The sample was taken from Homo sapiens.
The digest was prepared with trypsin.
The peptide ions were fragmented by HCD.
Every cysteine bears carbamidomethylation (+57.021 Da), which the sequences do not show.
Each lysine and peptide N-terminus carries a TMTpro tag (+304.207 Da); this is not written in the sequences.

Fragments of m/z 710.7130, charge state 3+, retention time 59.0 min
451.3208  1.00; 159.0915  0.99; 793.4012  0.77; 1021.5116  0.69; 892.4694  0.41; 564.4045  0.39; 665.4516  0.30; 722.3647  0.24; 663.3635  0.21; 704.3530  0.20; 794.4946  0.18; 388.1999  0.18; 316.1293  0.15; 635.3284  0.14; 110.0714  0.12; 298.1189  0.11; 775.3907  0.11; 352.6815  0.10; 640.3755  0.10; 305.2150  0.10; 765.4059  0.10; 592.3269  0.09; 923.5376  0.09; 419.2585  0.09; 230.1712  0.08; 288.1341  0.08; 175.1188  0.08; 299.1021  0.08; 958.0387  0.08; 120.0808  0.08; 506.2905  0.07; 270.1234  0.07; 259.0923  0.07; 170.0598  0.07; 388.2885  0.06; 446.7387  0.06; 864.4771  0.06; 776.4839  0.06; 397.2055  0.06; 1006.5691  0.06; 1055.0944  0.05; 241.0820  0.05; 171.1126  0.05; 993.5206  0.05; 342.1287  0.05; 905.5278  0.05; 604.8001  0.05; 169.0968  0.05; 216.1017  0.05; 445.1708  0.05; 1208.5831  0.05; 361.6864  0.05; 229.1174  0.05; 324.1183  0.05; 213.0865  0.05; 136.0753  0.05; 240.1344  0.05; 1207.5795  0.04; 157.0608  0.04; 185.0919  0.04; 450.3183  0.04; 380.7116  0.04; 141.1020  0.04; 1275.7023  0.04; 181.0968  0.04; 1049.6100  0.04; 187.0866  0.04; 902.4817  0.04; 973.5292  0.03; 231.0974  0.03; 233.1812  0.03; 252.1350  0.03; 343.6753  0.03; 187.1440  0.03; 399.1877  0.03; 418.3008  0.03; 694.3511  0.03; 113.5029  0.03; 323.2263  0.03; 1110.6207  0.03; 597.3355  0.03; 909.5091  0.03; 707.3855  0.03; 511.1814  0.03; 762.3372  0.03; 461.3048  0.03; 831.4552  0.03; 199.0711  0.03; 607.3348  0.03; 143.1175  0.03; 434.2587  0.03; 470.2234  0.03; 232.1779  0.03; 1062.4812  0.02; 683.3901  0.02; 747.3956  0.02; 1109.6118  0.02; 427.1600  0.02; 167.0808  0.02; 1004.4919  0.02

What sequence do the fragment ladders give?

Precursor m/z = 710.7130, charge = 3+, neutral mass = 2129.117 Da.

Reading from the C-terminal end, the y series starts at water plus a proton (19.018):
y1 451.3208: +432.3030 = K(+304.21)
y2 564.4045: +113.0837 = L/I
y3 665.4516: +101.0471 = T
y4 794.4946: +129.0430 = E
y5 923.5376: +129.0430 = E
y6 1109.6118: +186.0742 = W
Going from the last y ion to the whole peptide (MH+): 1020.51 = a gap (residues unknown)

Reading the b ions from the N-terminus, with a proton (1.007) as the start:
b1 419.2585: +418.2512 = N with the terminal +304.21
b2 506.2905: +87.0320 = S
b3 635.3284: +129.0379 = E
b4 722.3647: +87.0363 = S
b5 793.4012: +71.0365 = A
b6 892.4694: +99.0682 = V
b7 1021.5116: +129.0422 = E

The assignment is NSESAVEWEETLK, and calculation gives its mass as 2129.114 Da. Caveat: nothing in these steps tells L from I.

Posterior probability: 99%
Assigned peaks: 143.1175 = internal AV-CO; 159.0915 = imm W; 171.1126 = internal AV; 213.0865 = internal ET-H2O; 229.1174 = internal VE; 231.0974 = internal ET; 241.0820 = internal EE-H2O; 259.0923 = internal EE; 288.1341 = internal EW-CO; 298.1189 = internal EW-H2O; 305.2150 = cleaved tag; 316.1293 = internal EW; 419.2585 = b1; 427.1600 = internal EWE-H2O; 445.1708 = internal EWE; 451.3208 = y1; 506.2905 = b2; 564.4045 = y2; 607.3348 = a3; 635.3284 = b3; 665.4516 = y3; 704.3530 = b4-H2O; 722.3647 = b4; 765.4059 = a5; 775.3907 = b5-H2O; 776.4839 = y4-H2O; 793.4012 = b5; 794.4946 = y4; 864.4771 = a6; 892.4694 = b6; 905.5278 = y5-H2O; 923.5376 = y5; 993.5206 = a7; 1004.4919 = b7-NH3; 1021.5116 = b7; 1109.6118 = y6; 1110.6207 = y6 iso1
Probable co-eluting peptide: ESAAPAAAPTAEAPPPSVVTRPEPQALPSPAIR, charge 5, m/z 710.99; its peaks: 175.1188 = y1; 592.3269 = b3; 640.3755 = y6; 663.3635 = b4; 831.4552 = b6; 973.5292 = b8; 1049.6100 = y10; 1275.7023 = y12